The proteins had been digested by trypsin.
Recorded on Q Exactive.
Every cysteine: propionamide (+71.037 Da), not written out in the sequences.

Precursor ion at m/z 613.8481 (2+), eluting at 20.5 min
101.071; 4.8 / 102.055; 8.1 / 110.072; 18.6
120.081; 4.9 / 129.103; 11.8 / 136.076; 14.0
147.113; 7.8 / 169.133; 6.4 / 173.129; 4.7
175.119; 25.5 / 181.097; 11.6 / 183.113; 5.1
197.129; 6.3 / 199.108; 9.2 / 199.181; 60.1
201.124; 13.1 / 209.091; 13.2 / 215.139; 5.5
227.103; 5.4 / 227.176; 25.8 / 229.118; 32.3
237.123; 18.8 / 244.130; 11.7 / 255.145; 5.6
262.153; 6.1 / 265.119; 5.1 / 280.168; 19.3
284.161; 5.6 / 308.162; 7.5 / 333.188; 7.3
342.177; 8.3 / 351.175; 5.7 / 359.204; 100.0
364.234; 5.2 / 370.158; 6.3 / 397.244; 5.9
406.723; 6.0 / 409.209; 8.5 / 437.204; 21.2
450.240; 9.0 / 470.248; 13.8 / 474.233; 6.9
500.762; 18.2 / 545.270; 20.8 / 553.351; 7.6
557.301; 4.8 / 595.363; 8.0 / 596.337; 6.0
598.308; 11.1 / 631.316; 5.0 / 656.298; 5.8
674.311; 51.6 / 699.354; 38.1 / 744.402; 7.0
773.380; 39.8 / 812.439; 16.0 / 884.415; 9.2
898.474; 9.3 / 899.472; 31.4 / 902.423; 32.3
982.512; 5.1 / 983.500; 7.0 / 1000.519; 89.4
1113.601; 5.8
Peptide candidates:
- IITSLTQHASR	secure, 99%
Modified residues: none; Monoisotopic mass: 1225.6779 Da; Precursor mass error: +3.1 ppm; Matched intensity: 44%; Backbone bonds with an ion: 10 of 10; Residues whose order the peaks leave open: none
Assignments: 175.119 [y1] | 262.153 [y2] | 333.188 [y3] | 470.248 [y4] | 598.308 [y5] | 699.354 [y6] | 812.439 [y7] | 406.723 [y7^2+] | 899.472 [y8] | 450.240 [y8^2+] | 1000.519 [y9] | 500.762 [y9^2+] | 1113.601 [y10] | 557.301 [y10^2+] | 227.176 [b2] | 982.512 [y9-H2O] | 983.500 [y9-NH3] | 397.244 [b4-H2O] | 199.181 [a2] | 173.129 [int(SL-CO)] | 183.113 [int(SL-H2O)] | 197.129 [int(IT-H2O)] | 201.124 [int(SL)] | 215.139 [int(IT)] | 101.071 [imm(Q)] | 110.072 [imm(H)]
Likely interfering peptide: EPVEVEADPSR, 2+, precursor 614.30. Ions: 227.103 [b2] | 359.204 [y3] | 474.233 [y4] | 545.270 [y5] | 674.311 [y6] | 773.380 [y7] | 902.423 [y8]